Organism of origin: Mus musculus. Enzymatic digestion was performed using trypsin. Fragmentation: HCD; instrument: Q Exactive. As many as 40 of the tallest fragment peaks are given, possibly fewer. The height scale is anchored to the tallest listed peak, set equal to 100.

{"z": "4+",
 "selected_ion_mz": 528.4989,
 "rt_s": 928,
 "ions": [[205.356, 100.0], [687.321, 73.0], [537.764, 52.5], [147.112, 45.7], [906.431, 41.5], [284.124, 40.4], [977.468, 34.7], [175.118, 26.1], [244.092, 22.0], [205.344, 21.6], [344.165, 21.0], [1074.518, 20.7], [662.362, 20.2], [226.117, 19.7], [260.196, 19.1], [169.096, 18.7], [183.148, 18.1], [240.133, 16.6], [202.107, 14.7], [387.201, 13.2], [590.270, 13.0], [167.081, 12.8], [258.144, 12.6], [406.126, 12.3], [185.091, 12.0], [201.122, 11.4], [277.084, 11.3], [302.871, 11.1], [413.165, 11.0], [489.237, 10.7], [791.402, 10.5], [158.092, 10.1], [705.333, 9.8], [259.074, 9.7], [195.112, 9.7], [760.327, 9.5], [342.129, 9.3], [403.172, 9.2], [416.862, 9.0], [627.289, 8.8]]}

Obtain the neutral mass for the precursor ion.
2109.966 Da, which is the difference m/z − 1.00728 multiplied by 4.

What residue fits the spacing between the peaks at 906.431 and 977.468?
Gap: 71.037 | Match: alanine (A) | Residue mass: 71.037

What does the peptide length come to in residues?
17 residues long.

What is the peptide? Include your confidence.
M(+15.99)EEFKDQLPADEC(+57.02)NKLK
Probability correct: 99%
Also possible: -

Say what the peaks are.
y1 at 147.112; b2-H2O at 259.074; y2 at 260.196; b2 at 277.084; int PAD at 284.124; b3-CH4SO at 342.129; y6-H2O²⁺ at 387.201; int C(+57.02)NK at 403.172; b3 at 406.126; int PADE at 413.165; y8²⁺ at 489.237; y9²⁺ at 537.764; y5 at 662.362; y6 at 791.402; y7 at 906.431; y8 at 977.468; y9 at 1074.518